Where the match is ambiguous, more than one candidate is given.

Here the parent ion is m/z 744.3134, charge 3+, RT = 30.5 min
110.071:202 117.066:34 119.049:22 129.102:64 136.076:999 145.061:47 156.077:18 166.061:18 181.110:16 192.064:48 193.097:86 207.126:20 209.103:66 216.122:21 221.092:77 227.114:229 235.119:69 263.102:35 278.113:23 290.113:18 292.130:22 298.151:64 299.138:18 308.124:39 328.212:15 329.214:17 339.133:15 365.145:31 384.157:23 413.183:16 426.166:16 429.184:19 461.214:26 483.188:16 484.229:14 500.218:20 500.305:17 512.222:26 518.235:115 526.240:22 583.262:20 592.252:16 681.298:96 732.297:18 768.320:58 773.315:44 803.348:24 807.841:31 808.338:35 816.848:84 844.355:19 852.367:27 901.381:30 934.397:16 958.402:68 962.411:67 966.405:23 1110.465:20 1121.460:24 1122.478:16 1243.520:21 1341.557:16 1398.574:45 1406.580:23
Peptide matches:
1. SGYGYAPHGGYYGGYYGYAHA | confident
PTMs: none; Theoretical neutral mass: 2229.9181 Da; Error: +0.1 ppm; Share of listed intensity explained: 79%; Order taken from the database: S1-G2, G10-Y11, H20-A21
Matched peaks: [(227.114, "y2"), (298.151, "y3"), (461.214, "y4"), (518.235, "y5"), (681.298, "y6"), (844.355, "y7"), (901.381, "y8"), (958.402, "y9"), (1121.460, "y10"), (1341.557, "y12"), (1398.574, "y13"), (768.320, "y14^2"), (816.848, "y15^2"), (852.367, "y16^2"), (962.411, "y18^2"), (145.061, "b2"), (308.124, "b3"), (365.145, "b4"), (1110.465, "b11"), (209.103, "y2-H2O"), (290.113, "b3-H2O"), (117.066, "a2"), (193.097, "internal-GY-CO"), (207.126, "internal-PH-CO"), (221.092, "internal-GY"), (235.119, "internal-PH"), (278.113, "internal-GYG"), (292.130, "internal-GYA"), (384.157, "internal-YGY"), (512.222, "internal-PHGGY"), (110.071, "immonium H"), (136.076, "immonium Y")]

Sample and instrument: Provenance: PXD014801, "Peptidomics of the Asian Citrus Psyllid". Organism(s): Diaphorina citri. Which protease was used? None; the peptides were measured undigested. Spectrometer: Orbitrap Fusion Lumos.